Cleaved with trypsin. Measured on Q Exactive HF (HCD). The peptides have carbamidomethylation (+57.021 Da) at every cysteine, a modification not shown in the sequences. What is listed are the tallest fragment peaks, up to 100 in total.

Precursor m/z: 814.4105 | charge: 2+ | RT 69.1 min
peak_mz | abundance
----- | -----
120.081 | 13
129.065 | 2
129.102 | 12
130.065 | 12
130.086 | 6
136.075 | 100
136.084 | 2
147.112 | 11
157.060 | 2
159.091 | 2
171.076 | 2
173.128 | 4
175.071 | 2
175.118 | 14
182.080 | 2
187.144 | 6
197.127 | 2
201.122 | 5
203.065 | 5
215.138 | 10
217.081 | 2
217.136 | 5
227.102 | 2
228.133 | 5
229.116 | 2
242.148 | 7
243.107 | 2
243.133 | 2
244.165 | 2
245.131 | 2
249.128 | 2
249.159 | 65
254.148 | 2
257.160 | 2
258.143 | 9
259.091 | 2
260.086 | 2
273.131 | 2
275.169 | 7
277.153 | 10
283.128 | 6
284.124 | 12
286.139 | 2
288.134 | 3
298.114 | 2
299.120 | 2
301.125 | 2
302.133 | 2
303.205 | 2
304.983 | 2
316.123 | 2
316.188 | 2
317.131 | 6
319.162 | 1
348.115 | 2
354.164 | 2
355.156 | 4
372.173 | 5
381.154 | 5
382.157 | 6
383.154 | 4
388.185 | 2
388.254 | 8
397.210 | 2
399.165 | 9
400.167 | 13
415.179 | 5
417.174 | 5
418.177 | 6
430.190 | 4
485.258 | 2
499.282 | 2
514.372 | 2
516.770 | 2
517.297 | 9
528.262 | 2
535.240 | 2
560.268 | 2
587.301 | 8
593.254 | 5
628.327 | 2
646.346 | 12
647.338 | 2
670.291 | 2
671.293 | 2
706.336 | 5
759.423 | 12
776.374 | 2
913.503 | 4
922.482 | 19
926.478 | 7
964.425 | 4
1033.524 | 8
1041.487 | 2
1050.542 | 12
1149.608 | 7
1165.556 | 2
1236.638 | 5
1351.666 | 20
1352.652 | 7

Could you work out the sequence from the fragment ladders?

Precursor (2+) at m/z 814.4105: neutral mass 1626.806 Da.

Reading the y ions from the C-terminus, with water plus a proton (19.018) as the start:
y1 147.112: +128.094 = K
y2 275.169: +128.057 = Q
y3 388.254: +113.085 = L/I
y4 517.297: +129.043 = E
y6 759.423: +242.126 = possibly E + L/I, or K + N
y7 922.482: +163.059 = Y
y8 1050.542: +128.060 = Q
y9 1149.608: +99.066 = V
y10 1236.638: +87.030 = S
y11 1351.666: +115.028 = a gap consistent with D
Intact peptide (MH+) less the final y ion: 276.15 = possibly L/I + Y

b ladder, starting at 1.007 for a proton, read from the N-terminus:
b2 277.153: +276.146 = possibly L/I + Y
b 706.336: +429.183 = an open gap

Reading, N- to C-terminus: (276.146 Da)(115.028 Da)SVQY(242.126 Da)ELQK (unresolved stretches are given as masses). Each L may be isoleucine.

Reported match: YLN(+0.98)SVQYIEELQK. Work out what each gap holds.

- YL: calculated 276.147, observed 276.146
- N(+0.98): calculated 115.027, observed 115.028
- IE: calculated 242.127, observed 242.126
Whole peptide: calculated 1626.814 Da, measured 1626.806.

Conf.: confident
Fragment annotation: 129.102 [y1-H2O], 130.086 [y1-NH3], 136.075 [Y immonium], 147.112 [y1], 175.071 [int. N(+0.98)S-CO], 201.122 [int. LN(+0.98)-CO], 203.065 [int. N(+0.98)S], 215.138 [int. IE-CO], 228.133 [int. VQ], 229.116 [int. LN(+0.98)], 242.148 [int. LQ], 243.133 [int. IE], 249.159 [a2], 257.160 [y2-H2O], 258.143 [y2-NH3], 259.091 [int. EE], 275.169 [y2], 277.153 [b2], 284.124 [int. N(+0.98)SV-H2O], 302.133 [int. N(+0.98)SV], 354.164 [int. IEE-H2O], 372.173 [int. IEE], 388.254 [y3], 430.190 [int. N(+0.98)SVQ], 485.258 [int. IEEL], 499.282 [y4-H2O], 516.770 [y8-H2O++], 517.297 [y4], 535.240 [int. YIEE], 560.268 [b5-H2O], 628.327 [y5-H2O], 706.336 [b6], 759.423 [y6], 922.482 [y7], 1033.524 [y8-NH3], 1050.542 [y8], 1149.608 [y9], 1236.638 [y10], 1351.666 [y11]